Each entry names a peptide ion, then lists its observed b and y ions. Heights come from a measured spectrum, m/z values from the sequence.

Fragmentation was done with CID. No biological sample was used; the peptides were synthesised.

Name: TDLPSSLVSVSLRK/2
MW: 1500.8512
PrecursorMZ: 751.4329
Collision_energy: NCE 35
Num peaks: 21
303.214 1 y2
416.298 1 y3
494.811 1 y9^2+
503.330 9 y4
514.251 2 b5
538.327 2 y10^2+
586.854 65 y11^2+
601.283 2 b6
602.398 5 y5
643.396 100 y12^2+
678.380 4 b13^2+
689.430 20 y6
700.909 2 y13^2+
714.367 3 b7
788.499 14 y7
813.435 3 b8
901.583 5 y8
988.615 4 y9
1075.647 6 y10
1172.700 17 y11
1355.753 2 b13

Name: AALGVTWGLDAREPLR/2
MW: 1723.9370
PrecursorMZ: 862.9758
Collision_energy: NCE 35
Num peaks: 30
288.203 2 y2
313.187 4 b4
385.256 21 y3
412.255 3 b5
485.277 3 y8^2+
513.303 5 b6
514.298 9 y4
606.828 3 y10^2+
657.352 8 y11^2+
670.399 5 y5
699.382 10 b7
706.886 5 y12^2+
719.378 3 b14^2+
735.397 7 y13^2+
741.437 100 y6
756.404 6 b8
775.920 4 b15^2+
791.939 12 y14^2+
827.457 21 y15^2+
856.464 6 y7
869.488 3 b9
969.548 5 y8
984.515 16 b10
1026.569 5 y9
1055.552 2 b11
1211.653 9 b12
1212.648 8 y10
1313.696 7 y11
1340.696 33 b13
1550.833 13 b15

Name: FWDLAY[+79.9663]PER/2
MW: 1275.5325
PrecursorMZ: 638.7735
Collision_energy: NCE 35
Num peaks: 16
304.162 1 y2
334.155 33 b2
401.214 39 y3
414.686 1 y6^2+
449.182 55 b3
472.200 3 y7^2+
562.266 27 b4
565.239 11 y8^2+
633.303 3 b5
644.244 7 y4
715.281 80 y5
828.365 42 y6
876.333 28 b6
943.392 100 y7
1102.428 5 b8
1129.471 2 y8

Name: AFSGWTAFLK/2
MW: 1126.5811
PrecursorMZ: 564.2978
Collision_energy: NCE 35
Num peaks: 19
219.113 21 b2
260.197 4 y2
306.145 8 b3
363.166 3 b4
383.218 3 y6^2+
407.265 11 y3
411.729 2 y7^2+
455.245 11 y8^2+
478.302 9 y4
528.779 21 y9^2+
549.246 20 b5
579.350 19 y5
650.293 5 b6
721.330 6 b7
765.429 13 y6
822.451 21 y7
868.399 7 b8
909.483 100 y8
981.483 12 b9

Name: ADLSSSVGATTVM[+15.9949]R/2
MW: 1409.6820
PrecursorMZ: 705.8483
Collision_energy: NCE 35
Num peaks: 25
300.155 2 b3
322.154 7 y2
387.187 4 b4
421.223 8 y3
474.219 4 b5
512.758 2 y10^2+
522.270 24 y4
556.274 4 y11^2+
561.251 6 b6
612.816 6 y12^2+
623.318 34 y5
660.320 22 b7
670.330 3 y13^2+
694.355 21 y6
717.341 2 b8
751.377 100 y7
788.378 9 b9
850.445 20 y8
889.426 6 b10
937.477 15 y9
990.474 2 b11
1024.509 10 y10
1089.542 2 b12
1111.541 5 y11
1236.578 2 b13

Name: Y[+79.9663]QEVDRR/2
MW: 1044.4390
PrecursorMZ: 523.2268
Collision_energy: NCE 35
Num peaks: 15
175.119 22 y1
273.161 5 y4^2+
331.220 31 y2
337.683 8 y5^2+
372.096 65 b2
401.712 13 y6^2+
436.171 5 b6^2+
446.247 24 y3
501.138 100 b3
545.315 7 y4
600.207 5 b4
674.358 33 y5
715.233 11 b5
802.417 25 y6
871.335 14 b6

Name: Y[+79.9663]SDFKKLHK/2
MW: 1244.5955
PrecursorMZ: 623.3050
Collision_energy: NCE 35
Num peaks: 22
263.179 1 y4^2+
284.172 6 y2
327.227 2 y5^2+
331.069 31 b2
361.133 2 b5^2+
397.256 12 y3
400.761 12 y6^2+
446.096 6 b3
458.274 12 y7^2+
481.723 1 b7^2+
501.790 12 y8^2+
525.351 19 y4
550.252 100 b8^2+
593.164 38 b4
653.446 10 y5
721.259 3 b5
800.514 28 y6
849.354 12 b6
915.541 3 y7
962.438 11 b7
1002.573 3 y8
1099.497 34 b8